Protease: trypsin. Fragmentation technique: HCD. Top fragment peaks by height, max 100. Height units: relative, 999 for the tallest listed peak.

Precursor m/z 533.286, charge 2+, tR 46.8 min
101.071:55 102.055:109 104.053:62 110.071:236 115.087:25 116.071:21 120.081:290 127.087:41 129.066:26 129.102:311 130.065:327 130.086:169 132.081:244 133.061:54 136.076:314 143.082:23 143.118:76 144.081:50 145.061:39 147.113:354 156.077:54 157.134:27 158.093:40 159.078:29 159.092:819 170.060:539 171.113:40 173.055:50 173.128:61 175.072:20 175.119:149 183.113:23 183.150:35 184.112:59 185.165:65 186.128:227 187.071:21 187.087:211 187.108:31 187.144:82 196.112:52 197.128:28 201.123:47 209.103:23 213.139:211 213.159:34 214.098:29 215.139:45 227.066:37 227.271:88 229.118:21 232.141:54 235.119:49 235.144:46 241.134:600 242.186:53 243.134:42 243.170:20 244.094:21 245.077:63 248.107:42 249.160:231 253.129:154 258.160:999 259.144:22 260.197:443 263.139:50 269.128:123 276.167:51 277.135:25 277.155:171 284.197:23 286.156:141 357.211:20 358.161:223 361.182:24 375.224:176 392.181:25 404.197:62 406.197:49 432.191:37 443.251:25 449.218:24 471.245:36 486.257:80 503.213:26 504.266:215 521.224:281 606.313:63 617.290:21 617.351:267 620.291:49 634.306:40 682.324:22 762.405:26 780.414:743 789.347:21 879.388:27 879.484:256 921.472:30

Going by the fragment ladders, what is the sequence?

A neutral mass of 1064.557 Da follows from the precursor at m/z 533.286 with charge 2+.

For the y series, read from the C-terminus and start from water plus a proton (19.018):
y1 147.113: +128.095 = K
y2 260.197: +113.084 = L/I
y3 375.224: +115.027 = D
y4 504.266: +129.042 = E
y5 617.351: +113.085 = L/I
y6 780.414: +163.063 = Y
y7 879.484: +99.070 = V
What remains between the final y ion and the whole peptide (MH+)? 186.08 = W

b series, reading in from the N-terminus, initial value a proton (1.007):
b2 286.156: +285.149 = maybe E + R, or V + W; order not shown
b3 449.218: +163.062 = Y

We match the spectrum to WVYLEDLK, calculated mass 1064.554 Da. These steps cannot tell L from I.

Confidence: 99%
Assignments: imm. E = 102.055 | y1-H2O = 129.102 | y1-NH3 = 130.086 | imm. Y = 136.076 | y1 = 147.113 | imm. W = 159.092 | internal DL-CO = 201.123 | internal LE-CO = 215.139 | internal ED-H2O = 227.066 | internal DL = 229.118 | internal VY-CO = 235.144 | y2-H2O = 242.186 | internal LE = 243.134 | y2-NH3 = 243.170 | internal ED = 245.077 | internal YL-CO = 249.160 | a2 = 258.160 | y2 = 260.197 | internal VY = 263.139 | internal YL = 277.155 | b2 = 286.156 | y3-H2O = 357.211 | internal LED = 358.161 | y3 = 375.224 | internal YLE = 406.197 | b3 = 449.218 | internal LEDL = 471.245 | y4-H2O = 486.257 | y4 = 504.266 | internal YLED = 521.224 | y5 = 617.351 | y6-H2O = 762.405 | y6 = 780.414 | y7 = 879.484